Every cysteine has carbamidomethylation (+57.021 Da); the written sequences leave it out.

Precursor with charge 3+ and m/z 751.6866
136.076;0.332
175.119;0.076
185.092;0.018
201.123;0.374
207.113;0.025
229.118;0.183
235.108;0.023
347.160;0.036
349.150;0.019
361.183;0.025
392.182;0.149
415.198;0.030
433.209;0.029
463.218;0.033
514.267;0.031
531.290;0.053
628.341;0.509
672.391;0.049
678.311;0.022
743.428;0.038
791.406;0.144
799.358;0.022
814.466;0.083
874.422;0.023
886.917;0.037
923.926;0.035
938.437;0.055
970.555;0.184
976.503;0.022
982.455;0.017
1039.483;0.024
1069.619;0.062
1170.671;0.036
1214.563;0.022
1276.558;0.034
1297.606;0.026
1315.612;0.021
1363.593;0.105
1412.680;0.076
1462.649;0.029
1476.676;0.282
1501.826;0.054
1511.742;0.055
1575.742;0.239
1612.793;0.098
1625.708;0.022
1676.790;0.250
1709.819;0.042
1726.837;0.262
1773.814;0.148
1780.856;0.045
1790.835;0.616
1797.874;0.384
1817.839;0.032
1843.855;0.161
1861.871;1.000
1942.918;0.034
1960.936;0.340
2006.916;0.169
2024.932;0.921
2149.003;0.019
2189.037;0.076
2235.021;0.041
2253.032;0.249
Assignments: none made
Sequence: unassigned

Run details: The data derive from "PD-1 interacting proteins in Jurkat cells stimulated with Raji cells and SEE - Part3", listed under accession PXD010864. The biological material was derived from Homo sapiens. The sample: strain: Jurkat T cells with Raji B cells; material: cell lysate; extract: Strep-Tactin affinity purification of PD-1 complexes. Enzyme used for proteolysis: trypsin. The mass spectrometer was Orbitrap Fusion Lumos. Fragment m/z values are singly charged equivalents where a charge could be assigned, and as recorded otherwise.